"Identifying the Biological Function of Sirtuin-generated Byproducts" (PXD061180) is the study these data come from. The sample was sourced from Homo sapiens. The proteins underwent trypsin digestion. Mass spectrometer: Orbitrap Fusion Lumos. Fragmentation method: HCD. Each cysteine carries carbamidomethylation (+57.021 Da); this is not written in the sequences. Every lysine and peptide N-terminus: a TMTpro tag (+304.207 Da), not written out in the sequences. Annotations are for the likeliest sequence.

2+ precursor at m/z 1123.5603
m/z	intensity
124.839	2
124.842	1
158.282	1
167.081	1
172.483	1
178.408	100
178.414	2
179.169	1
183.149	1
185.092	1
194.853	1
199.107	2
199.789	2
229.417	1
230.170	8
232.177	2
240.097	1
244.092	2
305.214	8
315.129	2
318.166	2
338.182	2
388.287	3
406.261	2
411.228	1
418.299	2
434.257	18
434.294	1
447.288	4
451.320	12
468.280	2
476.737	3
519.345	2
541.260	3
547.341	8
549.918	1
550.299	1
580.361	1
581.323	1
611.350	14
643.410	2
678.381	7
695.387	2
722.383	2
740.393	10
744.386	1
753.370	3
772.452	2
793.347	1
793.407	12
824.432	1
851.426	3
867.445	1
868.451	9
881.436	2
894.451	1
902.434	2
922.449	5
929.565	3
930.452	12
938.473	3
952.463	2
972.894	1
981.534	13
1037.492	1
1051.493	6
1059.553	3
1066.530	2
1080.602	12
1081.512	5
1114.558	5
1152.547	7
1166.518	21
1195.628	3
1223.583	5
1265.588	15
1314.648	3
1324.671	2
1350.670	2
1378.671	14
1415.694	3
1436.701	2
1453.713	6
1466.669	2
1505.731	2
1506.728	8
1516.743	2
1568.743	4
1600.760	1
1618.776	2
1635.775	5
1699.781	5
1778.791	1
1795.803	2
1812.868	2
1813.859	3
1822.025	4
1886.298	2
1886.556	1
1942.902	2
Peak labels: 451.320 = y1 +K | 611.350 = y2 +C | 740.393 = y3 +E | 868.451 = y4 +Q | 981.534 = y5 +L | 1080.602 = y6 +V | 1195.628 = y7 +D | 1324.671 = y8 +E | 1453.713 = y9 +E | 1568.743 = y10 +D | 1699.781 = y11 +M | 1812.868 = y12 +L | 434.257 = b1 +E | 547.341 = b2 +L | 678.381 = b3 +M | 793.407 = b4 +D | 922.449 = b5 +E | 1051.493 = b6 +E | 1166.518 = b7 +D | 1265.588 = b8 +V | 1378.671 = b9 +L | 1506.728 = b10 +Q | 1635.775 = b11 +E | 1795.803 = b12 +C | 434.294 = y1-NH3 | 722.383 = y3-H2O | 851.426 = y4-NH3 | 1436.701 = y9-NH3 | 1778.791 = b12-NH3 | 406.261 = a1 | 519.345 = a2 | 894.451 = a5 | 1350.670 = a9 | 1114.558 = prec-H2O 2+ | 305.214 = cleaved tag | 1813.859 = y12 isotope
Ranking: {"ELMDEEDVLQECK": "99%"}
Mods: only the fixed ones | Backbone bonds with an ion: 12 of 12 | Neutral mass: 2245.106 Da